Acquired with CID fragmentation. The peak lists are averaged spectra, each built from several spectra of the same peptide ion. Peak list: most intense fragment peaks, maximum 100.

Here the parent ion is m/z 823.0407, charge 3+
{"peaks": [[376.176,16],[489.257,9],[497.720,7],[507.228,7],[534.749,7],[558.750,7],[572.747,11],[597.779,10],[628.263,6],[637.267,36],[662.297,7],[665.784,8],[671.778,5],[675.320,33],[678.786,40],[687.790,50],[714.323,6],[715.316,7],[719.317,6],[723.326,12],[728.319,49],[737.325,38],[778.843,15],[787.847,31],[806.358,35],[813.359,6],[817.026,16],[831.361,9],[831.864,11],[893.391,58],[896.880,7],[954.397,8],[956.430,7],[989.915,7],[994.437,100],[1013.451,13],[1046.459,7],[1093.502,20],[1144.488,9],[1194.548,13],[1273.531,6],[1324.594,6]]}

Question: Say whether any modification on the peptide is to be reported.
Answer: The answer is no.

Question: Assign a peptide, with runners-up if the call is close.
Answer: LGRPSGTGDDGMETVTSMDAINDK (confident, 99%)

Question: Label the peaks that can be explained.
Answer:
| m/z | ion |
|---|---|
| 376.176 | y3 |
| 489.257 | y4 |
| 497.720 | y9++ |
| 507.228 | b11++ |
| 572.747 | b12++ |
| 597.779 | y11++ |
| 628.263 | b13-H2O++ |
| 637.267 | b13++ |
| 662.297 | y12++ |
| 675.320 | y6 |
| 678.786 | b14-H2O++ |
| 687.790 | b14++ |
| 728.319 | b15-H2O++ |
| 737.325 | b15++ |
| 778.843 | b16-H2O++ |
| 787.847 | b16++ |
| 806.358 | y7 |
| 817.026 | prec-H2O+++ |
| 831.361 | b17++ |
| 831.864 | b17++ 13C |
| 893.391 | y8 |
| 896.880 | b18++ |
| 954.397 | b19++ |
| 956.430 | b10 |
| 989.915 | b20++ |
| 994.437 | y9 |
| 1013.451 | b11 |
| 1046.459 | b21++ |
| 1093.502 | y10 |
| 1144.488 | b12 |
| 1194.548 | y11 |
| 1273.531 | b13 |

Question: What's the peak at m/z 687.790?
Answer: m/z: 687.790 | Ion: b14++ | Description: the first 14 residues (LGRPSGTGDDGMET), charge 2+

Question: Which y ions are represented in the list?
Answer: y3, y4, y6, y7, y8, y9, y10, y11 and y12.

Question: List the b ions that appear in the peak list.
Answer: b10, b11, b12, b13, b14, b15, b16, b17, b18, b19, b20 and b21.